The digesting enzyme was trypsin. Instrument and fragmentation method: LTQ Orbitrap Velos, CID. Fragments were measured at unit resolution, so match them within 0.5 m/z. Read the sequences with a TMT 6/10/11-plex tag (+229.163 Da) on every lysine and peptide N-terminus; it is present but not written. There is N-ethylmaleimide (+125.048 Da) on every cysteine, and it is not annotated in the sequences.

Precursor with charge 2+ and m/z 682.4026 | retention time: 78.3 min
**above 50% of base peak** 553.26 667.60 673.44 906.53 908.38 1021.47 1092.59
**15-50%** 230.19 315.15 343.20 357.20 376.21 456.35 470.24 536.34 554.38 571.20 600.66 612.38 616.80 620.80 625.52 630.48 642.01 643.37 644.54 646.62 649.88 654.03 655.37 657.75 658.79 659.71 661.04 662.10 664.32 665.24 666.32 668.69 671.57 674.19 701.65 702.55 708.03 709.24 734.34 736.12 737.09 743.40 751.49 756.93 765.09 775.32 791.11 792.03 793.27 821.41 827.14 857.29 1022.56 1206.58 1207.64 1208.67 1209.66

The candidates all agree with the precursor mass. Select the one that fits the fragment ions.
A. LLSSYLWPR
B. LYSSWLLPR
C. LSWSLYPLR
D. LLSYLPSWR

Option A. Per candidate, the matched b and y ions number 11 for A, 3 for B, 4 for C and 6 for D.

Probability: 0.99
Labelled peaks: 315.15 is a1, 343.20 is b1, 456.35 is b2, 571.20 is y4, 612.38 is b4-18, 630.48 is b4, 673.44 is p-18^2+, 734.34 is y5, 775.32 is b5-18, 793.27 is b5, 821.41 is y6, 906.53 is b6, 908.38 is y7, 1021.47 is y8, 1022.56 is y8 13C, 1092.59 is b7